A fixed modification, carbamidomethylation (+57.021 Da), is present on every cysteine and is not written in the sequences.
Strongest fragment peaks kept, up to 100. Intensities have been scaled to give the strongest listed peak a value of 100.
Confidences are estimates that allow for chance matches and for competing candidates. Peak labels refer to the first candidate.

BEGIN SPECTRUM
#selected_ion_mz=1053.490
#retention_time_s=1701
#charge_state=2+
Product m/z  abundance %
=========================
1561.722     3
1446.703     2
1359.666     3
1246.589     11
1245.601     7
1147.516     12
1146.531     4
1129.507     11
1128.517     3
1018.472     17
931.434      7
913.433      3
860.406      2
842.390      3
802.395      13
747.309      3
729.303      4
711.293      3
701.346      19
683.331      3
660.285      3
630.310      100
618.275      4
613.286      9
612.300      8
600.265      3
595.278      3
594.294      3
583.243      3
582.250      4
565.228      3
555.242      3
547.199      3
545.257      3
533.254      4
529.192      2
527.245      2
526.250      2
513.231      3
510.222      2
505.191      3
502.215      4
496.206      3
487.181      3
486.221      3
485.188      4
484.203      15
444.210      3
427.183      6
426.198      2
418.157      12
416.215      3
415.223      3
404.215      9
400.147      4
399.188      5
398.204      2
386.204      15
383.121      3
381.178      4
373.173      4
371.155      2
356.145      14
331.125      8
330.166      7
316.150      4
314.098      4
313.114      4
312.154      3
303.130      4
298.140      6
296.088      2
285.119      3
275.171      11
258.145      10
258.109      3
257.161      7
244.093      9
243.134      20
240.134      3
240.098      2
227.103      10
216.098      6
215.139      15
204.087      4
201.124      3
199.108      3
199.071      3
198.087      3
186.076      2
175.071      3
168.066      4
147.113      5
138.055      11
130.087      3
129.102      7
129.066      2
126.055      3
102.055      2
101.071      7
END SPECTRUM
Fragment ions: 147.113 = y1; 275.171 = y2; 404.215 = y3; 533.254 = y4; 630.310 = y5; 701.346 = y6; 802.395 = y7; 931.434 = y8; 1018.472 = y9; 1147.516 = y10; 1246.589 = y11; 1359.666 = y12; 1446.703 = y13; 1561.722 = y14; 243.134 = b2; 330.166 = b3; 545.257 = b5; 660.285 = b6; 747.309 = b7; 860.406 = b8; 129.102 = y1-H2O; 130.087 = y1-NH3; 257.161 = y2-H2O; 258.145 = y2-NH3; 386.204 = y3-H2O; 612.300 = y5-H2O; 613.286 = y5-NH3; 683.331 = y6-H2O; 913.433 = y8-H2O; 1129.507 = y10-H2O; 312.154 = b3-H2O; 399.188 = b4-H2O; 527.245 = b5-H2O; 729.303 = b7-H2O; 842.390 = b8-H2O; 215.139 = a2; 175.071 = int. SS; 198.087 = int. SQ-H2O; 199.108 = int. PE-CO; 201.124 = int. SL; 216.098 = int. SQ; 227.103 = int. PE; 240.098 = int. EQ-H2O; 244.093 = int. QD; 258.109 = int. EQ; 285.119 = int. SSQ-H2O; 298.140 = int. APE; 303.130 = int. SSQ; 313.114 = int. SQD-H2O; 316.150 = int. DSL; 331.125 = int. SQD; 356.145 = int. PEE; 418.157 = int. SSQD; 427.183 = int. APEE; 444.210 = int. QDSL; 484.203 = int. PEEQ; 101.071 = imm(Q); 102.055 = imm(E)
Best match: LESSQDSLVQ[+0.9840]SETAPEEQK
Reliability: high
Alternatives: none in contention
PTMs: deamidation on Q10 | Chemical formula: C86H140N22O39 | Bonds covered: 16 of 18 | Source protein: Leucine-rich repeat-containing protein 37B (LRRC37B, Q96QE4) | Taxon: Homo sapiens | Observed mass: 2104.965 Da

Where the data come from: The sample was taken from Homo sapiens. Sample conditions: material: ejaculated spermatozoa. Proteolysis: trypsin. Fragmentation: HCD.